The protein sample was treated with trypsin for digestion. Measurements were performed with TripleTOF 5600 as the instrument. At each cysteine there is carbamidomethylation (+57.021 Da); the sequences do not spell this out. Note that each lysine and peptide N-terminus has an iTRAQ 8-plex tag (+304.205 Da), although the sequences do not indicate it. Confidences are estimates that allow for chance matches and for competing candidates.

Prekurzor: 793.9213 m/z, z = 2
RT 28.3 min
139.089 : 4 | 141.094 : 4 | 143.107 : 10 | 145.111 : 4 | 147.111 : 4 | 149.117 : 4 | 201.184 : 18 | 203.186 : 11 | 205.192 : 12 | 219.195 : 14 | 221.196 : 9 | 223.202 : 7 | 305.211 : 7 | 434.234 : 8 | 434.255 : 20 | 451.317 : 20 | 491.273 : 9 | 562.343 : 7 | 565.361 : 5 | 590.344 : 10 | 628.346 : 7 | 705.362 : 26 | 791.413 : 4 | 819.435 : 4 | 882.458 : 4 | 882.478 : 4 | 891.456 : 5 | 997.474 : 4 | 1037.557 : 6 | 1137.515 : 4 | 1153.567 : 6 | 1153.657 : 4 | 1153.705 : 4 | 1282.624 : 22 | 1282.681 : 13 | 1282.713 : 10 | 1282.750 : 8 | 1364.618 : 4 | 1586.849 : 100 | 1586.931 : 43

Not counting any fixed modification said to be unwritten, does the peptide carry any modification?
No, there is none to report.

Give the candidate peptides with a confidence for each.
EGVDWMNK
Chance of being right: 0.99

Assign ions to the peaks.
{"1586.85": "prec", "434.26": "b1", "451.32": "y1", "590.34": "b3", "491.27": "b2", "562.34": "a3", "305.21": "tag ion", "565.36": "y2", "891.46": "b5", "882.48": "y4"}

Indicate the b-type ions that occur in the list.
b1, b2, b3 and b5.